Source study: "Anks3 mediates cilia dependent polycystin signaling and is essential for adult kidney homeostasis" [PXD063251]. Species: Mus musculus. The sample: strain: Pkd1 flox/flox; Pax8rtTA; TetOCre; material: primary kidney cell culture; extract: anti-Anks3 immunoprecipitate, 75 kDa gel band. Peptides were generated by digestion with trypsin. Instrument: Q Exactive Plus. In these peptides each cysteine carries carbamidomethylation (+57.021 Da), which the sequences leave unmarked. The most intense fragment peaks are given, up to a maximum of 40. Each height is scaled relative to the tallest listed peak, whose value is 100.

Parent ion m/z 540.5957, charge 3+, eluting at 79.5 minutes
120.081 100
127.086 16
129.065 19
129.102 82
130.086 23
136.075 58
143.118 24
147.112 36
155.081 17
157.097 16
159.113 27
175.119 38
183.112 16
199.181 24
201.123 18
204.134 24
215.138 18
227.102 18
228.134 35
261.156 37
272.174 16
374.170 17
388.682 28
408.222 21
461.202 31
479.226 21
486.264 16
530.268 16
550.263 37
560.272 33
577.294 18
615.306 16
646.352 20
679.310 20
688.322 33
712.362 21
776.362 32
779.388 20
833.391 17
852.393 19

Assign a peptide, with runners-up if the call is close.
SPFEVQVGPEAGM[+15.9949]QK (confidence 99%)

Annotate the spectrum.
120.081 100 F immonium
127.086 16 unassigned
129.065 19 unassigned
129.102 82 y1-H2O
130.086 23 y1-NH3
136.075 58 unassigned
143.118 24 unassigned
147.112 36 y1
155.081 17 unassigned
157.097 16 a2
159.113 27 unassigned
175.119 38 unassigned
183.112 16 unassigned
199.181 24 unassigned
201.123 18 unassigned
204.134 24 unassigned
215.138 18 unassigned
227.102 18 unassigned
228.134 35 unassigned
261.156 37 unassigned
272.174 16 unassigned
374.170 17 internal-PFE
388.682 28 y7++
408.222 21 unassigned
461.202 31 b4
479.226 21 y4
486.264 16 y5-CH4SO
530.268 16 unassigned
550.263 37 y5
560.272 33 b5
577.294 18 unassigned
615.306 16 y6-CH4SO
646.352 20 unassigned
679.310 20 y6
688.322 33 b6
712.362 21 y7-CH4SO
776.362 32 y7
779.388 20 unassigned
833.391 17 y8
852.393 19 unassigned

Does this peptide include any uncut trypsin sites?
No, none.